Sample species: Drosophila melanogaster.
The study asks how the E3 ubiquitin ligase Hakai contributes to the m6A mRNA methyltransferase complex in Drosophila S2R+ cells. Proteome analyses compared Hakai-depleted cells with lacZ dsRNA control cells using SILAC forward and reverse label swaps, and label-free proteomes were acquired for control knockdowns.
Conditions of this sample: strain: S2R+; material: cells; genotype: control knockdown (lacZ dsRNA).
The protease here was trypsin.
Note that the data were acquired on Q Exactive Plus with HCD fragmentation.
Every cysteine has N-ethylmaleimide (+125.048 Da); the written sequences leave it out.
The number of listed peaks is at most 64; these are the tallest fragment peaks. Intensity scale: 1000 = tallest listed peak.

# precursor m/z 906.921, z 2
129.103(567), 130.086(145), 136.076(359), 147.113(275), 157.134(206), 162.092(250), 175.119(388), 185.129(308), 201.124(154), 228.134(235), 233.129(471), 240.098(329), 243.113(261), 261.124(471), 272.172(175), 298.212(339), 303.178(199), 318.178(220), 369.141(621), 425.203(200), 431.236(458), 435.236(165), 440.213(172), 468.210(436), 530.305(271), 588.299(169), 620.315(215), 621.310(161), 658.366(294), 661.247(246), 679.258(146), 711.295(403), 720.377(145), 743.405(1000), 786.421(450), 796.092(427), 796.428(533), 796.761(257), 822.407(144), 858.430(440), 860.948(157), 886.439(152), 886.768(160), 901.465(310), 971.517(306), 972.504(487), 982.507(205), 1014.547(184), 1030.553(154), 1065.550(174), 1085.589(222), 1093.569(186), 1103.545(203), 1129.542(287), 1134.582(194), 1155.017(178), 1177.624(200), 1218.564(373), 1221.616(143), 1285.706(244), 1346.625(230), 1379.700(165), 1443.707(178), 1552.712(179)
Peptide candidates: {"(ac)-FATDDSYLDPTNLNGK": "80%"}
Marked peaks:
129.103(567) [y(1)-H2O], 130.086(145) [y(1)-NH3], 136.076(359) [imm(Y)], 147.113(275) [y(1)], 157.134(206) [n/a], 162.092(250) [a(1)], 175.119(388) [n/a], 185.129(308) [n/a], 201.124(154) [n/a], 228.134(235) [n/a], 233.129(471) [a(2)], 240.098(329) [n/a], 243.113(261) [b(2)-H2O], 261.124(471) [b(2)], 272.172(175) [n/a], 298.212(339) [n/a], 303.178(199) [n/a], 318.178(220) [y(3)], 369.141(621) [n/a], 425.203(200) [n/a], 431.236(458) [n/a], 435.236(165) [n/a], 440.213(172) [n/a], 468.210(436) [n/a], 530.305(271) [n/a], 588.299(169) [n/a], 620.315(215) [n/a], 621.310(161) [n/a], 658.366(294) [n/a], 661.247(246) [b(6)-H2O], 679.258(146) [b(6)], 711.295(403) [n/a], 720.377(145) [n/a], 743.405(1000) [y(7)], 786.421(450) [n/a], 796.092(427) [n/a], 796.428(533) [n/a], 796.761(257) [n/a], 822.407(144) [n/a], 858.430(440) [y(8)], 860.948(157) [n/a], 886.439(152) [n/a], 886.768(160) [n/a], 901.465(310) [n/a], 971.517(306) [y(9)], 972.504(487) [n/a], 982.507(205) [n/a], 1014.547(184) [n/a], 1030.553(154) [n/a], 1065.550(174) [n/a], 1085.589(222) [n/a], 1093.569(186) [n/a], 1103.545(203) [n/a], 1129.542(287) [n/a], 1134.582(194) [y(10)], 1155.017(178) [n/a], 1177.624(200) [n/a], 1218.564(373) [n/a], 1221.616(143) [y(11)], 1285.706(244) [n/a], 1346.625(230) [n/a], 1379.700(165) [n/a], 1443.707(178) [n/a], 1552.712(179) [y(14)]